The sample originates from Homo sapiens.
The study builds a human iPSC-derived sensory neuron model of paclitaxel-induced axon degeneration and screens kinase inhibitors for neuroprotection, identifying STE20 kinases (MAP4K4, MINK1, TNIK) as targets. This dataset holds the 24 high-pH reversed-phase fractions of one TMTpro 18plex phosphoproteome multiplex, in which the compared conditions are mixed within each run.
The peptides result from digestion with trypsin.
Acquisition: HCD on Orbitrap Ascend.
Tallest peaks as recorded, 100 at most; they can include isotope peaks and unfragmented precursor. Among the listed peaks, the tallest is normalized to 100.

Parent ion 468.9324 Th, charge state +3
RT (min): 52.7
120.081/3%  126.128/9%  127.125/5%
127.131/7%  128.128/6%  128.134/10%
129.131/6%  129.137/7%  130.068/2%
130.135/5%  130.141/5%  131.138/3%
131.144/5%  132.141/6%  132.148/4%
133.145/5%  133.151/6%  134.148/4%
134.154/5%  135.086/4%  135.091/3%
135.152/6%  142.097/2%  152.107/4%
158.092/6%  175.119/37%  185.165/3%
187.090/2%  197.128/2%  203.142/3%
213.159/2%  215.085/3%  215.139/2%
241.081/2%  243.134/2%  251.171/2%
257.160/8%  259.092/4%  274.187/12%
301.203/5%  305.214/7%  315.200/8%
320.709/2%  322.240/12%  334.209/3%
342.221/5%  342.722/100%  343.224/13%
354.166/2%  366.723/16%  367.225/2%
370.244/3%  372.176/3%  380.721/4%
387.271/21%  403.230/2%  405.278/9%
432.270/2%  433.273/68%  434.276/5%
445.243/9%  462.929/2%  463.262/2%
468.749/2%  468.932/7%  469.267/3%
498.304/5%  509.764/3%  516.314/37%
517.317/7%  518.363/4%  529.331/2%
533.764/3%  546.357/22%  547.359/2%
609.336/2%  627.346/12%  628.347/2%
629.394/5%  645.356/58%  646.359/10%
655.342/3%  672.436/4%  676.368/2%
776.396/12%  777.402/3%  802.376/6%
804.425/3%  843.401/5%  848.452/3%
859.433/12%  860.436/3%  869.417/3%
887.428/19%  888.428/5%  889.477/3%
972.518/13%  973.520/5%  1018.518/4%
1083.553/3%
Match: [TMTpro]-QIT[Dehydrated]MEELVR [90%]
Modified residues: a TMTpro tag on the N-terminus and dehydration on T3 | Formula: C55[13C]7H106N14[15N]2O18S | Monoisotopic mass: 1403.7767 Da | Error: -1.0 ppm | Share of listed intensity explained: 66% | Cleavages seen: 8 of 8 | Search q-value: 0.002 | Protein match: Plectin (PLEC, Q15149) | Species: Homo sapiens | Observed mass: 1403.775 Da
Explained peaks: {"433.27": "b1", "645.36": "y5", "516.31": "y4", "175.12": "y1", "546.36": "b2", "387.27": "y3", "972.52": "y8", "859.43": "y7", "274.19": "y2", "627.35": "y5-H2O", "776.40": "y6", "128.13": "reporter", "646.36": "y5 iso1", "126.13": "reporter", "405.28": "a1", "257.16": "y2-NH3", "468.93": "prec+++", "127.13": "reporter", "517.32": "y4 iso1", "305.21": "tag ion", "129.14": "reporter", "158.09": "y1-NH3", "132.14": "reporter", "128.13": "reporter", "129.13": "reporter", "133.15": "reporter", "135.15": "reporter", "130.14": "reporter", "498.30": "y4-H2O", "134.15": "reporter", "629.39": "b3", "973.52": "y8 iso1", "130.14": "reporter", "131.14": "reporter", "133.15": "reporter", "127.13": "reporter", "434.28": "b1 iso1", "134.15": "reporter", "1018.52": "b6", "518.36": "a2", "259.09": "int. EE", "132.15": "reporter", "469.27": "prec+++ iso1", "370.24": "y3-NH3", "777.40": "y6 iso1", "215.09": "int. T[Dehydrated]M", "860.44": "y7 iso1", "131.14": "reporter", "185.17": "int. LV-CO", "372.18": "int. EEL", "889.48": "b5", "628.35": "y5-H2O iso1", "215.14": "int. EL-CO", "243.13": "int. EL", "187.09": "int. T[Dehydrated]M-CO", "197.13": "int. IT[Dehydrated]", "241.08": "int. EE-H2O", "529.33": "b2-NH3", "462.93": "prec-H2O+++", "463.26": "prec-H2O+++ iso1", "547.36": "b2 iso1", "354.17": "int. EEL-H2O", "213.16": "int. LV"}